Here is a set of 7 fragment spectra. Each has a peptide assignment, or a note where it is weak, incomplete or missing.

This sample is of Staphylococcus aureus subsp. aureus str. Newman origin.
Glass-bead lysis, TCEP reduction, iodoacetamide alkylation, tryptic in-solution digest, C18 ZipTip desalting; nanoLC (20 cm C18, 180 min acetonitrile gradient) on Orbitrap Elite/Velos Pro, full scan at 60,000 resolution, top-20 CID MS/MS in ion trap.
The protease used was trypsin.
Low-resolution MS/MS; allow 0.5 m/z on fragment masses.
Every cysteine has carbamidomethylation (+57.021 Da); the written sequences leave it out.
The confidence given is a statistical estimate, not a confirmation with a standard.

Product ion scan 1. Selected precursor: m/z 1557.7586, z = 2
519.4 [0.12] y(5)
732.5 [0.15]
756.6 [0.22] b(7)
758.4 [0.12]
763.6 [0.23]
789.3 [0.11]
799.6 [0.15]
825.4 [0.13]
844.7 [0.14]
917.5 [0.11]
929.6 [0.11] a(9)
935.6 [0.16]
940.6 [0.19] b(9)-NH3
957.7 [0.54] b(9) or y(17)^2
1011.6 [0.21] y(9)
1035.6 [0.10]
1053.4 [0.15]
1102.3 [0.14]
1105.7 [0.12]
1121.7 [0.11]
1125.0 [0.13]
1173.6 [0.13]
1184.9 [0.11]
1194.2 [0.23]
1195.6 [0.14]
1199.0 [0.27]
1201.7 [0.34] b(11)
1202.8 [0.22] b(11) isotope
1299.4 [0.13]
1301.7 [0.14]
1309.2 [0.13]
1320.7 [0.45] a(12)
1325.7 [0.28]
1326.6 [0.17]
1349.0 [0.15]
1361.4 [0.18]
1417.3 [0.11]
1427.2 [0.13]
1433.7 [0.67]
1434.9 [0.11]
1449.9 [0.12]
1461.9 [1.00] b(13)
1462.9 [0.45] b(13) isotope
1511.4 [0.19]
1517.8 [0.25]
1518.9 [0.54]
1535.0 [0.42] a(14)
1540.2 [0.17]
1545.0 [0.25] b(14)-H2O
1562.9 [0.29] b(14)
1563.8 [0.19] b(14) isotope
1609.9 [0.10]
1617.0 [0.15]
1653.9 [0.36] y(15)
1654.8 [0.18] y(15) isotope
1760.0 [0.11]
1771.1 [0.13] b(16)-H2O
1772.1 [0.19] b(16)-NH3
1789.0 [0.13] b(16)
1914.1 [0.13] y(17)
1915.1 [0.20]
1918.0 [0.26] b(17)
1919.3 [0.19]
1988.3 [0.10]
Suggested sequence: RSENGVISNPFFLTPEESVYEAEALMGK
Estimated probability: 90%
Intensity explained: 47%; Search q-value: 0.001; Residues whose order the peaks leave open: R1-I7, S8-F11, F12-L13, P15-E16, S18-V19, Y20-E23, A24-K28

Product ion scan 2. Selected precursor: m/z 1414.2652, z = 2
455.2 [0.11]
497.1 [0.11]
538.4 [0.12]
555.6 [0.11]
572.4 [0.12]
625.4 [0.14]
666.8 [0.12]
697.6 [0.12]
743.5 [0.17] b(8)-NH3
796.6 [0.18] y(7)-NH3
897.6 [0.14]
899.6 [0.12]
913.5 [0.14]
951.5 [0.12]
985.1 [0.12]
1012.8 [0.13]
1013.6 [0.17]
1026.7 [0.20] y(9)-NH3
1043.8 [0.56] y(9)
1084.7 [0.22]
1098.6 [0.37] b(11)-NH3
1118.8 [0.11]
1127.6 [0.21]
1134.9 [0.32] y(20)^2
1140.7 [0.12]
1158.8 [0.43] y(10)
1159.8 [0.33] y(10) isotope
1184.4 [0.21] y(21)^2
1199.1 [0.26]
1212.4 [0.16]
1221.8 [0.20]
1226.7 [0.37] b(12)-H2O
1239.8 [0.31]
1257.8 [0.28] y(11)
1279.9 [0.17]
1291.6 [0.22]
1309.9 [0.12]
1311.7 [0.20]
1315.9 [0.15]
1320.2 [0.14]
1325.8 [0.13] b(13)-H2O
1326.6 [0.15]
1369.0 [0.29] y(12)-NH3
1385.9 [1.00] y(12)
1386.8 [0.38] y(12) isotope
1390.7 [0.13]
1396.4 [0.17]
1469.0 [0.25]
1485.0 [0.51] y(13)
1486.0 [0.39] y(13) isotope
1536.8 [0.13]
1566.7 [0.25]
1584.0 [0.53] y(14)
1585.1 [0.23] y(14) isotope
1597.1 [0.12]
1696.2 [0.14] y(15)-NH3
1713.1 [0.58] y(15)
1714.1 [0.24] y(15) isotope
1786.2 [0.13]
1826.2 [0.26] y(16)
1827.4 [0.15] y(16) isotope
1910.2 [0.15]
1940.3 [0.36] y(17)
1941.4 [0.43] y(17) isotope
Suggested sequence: MGGNTVTVQNLEVVQVDTENKVILVK
Estimated probability: 99%
Intensity explained: 60%; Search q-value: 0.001; Residues whose order the peaks leave open: M1-T5, T7-Q9, T18-K26

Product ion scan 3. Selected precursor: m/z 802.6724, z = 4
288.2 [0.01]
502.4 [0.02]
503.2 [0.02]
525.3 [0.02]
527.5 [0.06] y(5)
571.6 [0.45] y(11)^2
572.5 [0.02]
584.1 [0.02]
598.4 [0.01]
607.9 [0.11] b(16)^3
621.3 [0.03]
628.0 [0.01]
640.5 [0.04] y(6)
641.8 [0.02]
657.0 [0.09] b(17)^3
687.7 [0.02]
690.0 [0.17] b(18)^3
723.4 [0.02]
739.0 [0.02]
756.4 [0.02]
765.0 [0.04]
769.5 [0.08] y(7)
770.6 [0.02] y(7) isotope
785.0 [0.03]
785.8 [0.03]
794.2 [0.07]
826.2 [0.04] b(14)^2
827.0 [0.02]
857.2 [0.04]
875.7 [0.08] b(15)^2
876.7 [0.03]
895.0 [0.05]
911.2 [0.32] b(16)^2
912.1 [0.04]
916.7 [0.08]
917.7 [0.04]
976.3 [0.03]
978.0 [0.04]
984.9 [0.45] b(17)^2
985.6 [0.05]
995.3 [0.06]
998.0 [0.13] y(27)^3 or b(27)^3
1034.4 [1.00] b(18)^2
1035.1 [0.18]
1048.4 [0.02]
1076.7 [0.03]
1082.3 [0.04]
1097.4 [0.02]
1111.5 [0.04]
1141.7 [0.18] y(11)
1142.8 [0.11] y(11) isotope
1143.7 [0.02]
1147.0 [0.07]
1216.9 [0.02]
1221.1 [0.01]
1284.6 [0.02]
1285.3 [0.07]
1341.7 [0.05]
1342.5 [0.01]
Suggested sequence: DTLIRHDVNEDNIDVAFVPGAFEIPLVAK
Estimated probability: 90%
Intensity explained: 69%; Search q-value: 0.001; Residues whose order the peaks leave open: D1-D14, P19-F22, P25-K29

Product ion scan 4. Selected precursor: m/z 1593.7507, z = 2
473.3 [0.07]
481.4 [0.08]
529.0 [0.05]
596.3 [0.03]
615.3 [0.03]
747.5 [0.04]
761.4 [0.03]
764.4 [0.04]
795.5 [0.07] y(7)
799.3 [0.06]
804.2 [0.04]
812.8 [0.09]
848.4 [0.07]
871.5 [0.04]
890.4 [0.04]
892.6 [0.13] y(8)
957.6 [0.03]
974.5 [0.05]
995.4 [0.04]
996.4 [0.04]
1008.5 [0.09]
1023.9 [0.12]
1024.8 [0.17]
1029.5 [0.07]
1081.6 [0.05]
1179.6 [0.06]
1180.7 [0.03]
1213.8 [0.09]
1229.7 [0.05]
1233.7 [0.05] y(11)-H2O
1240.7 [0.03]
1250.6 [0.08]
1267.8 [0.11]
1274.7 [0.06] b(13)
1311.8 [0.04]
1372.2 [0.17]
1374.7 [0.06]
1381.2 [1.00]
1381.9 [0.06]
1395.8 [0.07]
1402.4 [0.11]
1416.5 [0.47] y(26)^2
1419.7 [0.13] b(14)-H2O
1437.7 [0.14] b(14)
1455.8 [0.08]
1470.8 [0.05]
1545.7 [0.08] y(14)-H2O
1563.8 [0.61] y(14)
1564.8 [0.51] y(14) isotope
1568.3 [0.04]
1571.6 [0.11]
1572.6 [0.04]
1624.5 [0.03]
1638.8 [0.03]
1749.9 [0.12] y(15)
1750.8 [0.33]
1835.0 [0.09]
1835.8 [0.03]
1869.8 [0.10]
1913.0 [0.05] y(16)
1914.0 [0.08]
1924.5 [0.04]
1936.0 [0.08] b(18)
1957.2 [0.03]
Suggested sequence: NQLAPGTEGGFTTYWPTNEVMPIFDAAMK
Estimated probability: 90%
Intensity explained: 36%; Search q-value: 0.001; Residues whose order the peaks leave open: N1-L3, A4-T13, P16-N18, E19-M21, I23-K29

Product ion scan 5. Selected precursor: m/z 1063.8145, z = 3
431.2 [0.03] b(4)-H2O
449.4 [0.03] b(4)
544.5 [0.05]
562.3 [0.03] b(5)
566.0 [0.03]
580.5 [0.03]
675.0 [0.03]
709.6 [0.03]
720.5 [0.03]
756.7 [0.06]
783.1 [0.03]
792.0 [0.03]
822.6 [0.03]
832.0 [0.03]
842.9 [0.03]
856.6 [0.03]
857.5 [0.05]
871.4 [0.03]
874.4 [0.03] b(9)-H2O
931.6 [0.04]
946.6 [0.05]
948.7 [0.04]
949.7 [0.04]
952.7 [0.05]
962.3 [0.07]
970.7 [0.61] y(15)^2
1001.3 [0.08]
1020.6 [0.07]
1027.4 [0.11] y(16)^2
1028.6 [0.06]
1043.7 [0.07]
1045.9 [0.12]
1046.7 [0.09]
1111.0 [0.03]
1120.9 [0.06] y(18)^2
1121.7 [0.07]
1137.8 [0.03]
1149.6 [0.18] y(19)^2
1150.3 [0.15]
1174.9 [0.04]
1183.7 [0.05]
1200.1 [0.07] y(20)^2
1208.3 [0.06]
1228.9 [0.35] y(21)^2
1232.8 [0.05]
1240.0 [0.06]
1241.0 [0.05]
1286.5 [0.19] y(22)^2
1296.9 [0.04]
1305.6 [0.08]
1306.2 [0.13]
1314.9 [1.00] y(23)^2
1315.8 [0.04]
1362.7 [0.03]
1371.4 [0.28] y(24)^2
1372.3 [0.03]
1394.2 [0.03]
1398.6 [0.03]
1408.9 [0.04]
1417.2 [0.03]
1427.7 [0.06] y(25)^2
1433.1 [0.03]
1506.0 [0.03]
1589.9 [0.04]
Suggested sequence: TSFLIGDGTGMGLPESDYFAFEACEYRR
Estimated probability: 99%
Intensity explained: 55%; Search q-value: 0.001; Residues whose order the peaks leave open: T1-F3, M11-G12, P14-R28

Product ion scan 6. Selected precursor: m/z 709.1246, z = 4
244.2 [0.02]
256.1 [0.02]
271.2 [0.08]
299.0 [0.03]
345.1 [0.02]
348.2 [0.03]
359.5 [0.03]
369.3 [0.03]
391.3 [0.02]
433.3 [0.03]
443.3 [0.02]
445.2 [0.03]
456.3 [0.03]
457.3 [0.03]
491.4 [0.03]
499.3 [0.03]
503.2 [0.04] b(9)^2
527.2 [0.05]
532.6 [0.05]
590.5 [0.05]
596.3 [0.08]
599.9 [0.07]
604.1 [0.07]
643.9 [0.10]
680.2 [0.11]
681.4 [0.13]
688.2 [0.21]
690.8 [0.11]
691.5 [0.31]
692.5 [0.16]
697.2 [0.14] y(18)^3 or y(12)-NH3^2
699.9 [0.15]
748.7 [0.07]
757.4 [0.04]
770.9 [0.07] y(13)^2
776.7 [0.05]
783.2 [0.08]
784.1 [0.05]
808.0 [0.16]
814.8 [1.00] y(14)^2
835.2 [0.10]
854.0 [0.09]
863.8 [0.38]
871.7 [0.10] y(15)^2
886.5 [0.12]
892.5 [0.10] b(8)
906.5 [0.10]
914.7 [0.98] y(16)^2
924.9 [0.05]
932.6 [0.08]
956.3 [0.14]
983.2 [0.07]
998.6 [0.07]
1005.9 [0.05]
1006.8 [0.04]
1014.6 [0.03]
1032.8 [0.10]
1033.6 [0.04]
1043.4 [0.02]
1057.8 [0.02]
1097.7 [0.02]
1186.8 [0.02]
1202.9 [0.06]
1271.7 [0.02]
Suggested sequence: TSEKDALFISNSMPIRDVDNLLLNK
Estimated probability: 90%
Intensity explained: 37%; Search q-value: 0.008; Residues whose order the peaks leave open: T1-F8, M13-K25

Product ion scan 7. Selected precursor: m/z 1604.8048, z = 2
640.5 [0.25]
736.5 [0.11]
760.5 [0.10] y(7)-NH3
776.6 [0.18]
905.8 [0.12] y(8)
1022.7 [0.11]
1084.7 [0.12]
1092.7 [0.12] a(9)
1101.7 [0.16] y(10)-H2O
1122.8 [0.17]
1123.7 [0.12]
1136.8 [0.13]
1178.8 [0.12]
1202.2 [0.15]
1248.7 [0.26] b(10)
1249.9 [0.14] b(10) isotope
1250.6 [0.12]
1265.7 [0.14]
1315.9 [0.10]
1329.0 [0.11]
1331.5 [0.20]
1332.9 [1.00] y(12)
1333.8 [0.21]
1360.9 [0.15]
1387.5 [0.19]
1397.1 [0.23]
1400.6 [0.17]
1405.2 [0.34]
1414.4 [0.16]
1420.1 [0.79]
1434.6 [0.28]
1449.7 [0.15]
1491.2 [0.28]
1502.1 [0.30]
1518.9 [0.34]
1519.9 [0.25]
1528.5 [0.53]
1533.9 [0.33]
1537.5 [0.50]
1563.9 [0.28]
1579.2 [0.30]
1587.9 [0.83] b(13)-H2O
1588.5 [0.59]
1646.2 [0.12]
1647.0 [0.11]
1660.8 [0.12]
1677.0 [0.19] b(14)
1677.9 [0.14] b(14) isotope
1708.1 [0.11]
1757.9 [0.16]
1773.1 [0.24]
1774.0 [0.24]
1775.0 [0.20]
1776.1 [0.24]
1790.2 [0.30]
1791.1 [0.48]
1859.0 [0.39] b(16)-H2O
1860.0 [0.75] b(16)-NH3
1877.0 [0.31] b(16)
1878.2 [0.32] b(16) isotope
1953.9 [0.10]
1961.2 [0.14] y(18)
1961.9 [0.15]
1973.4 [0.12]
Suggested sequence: [Gln->pyro-Glu]-QSNFIRYVEQIEDATVNVTIKVDDDSVK
Estimated probability: 60%
Close rivals: something else, 40%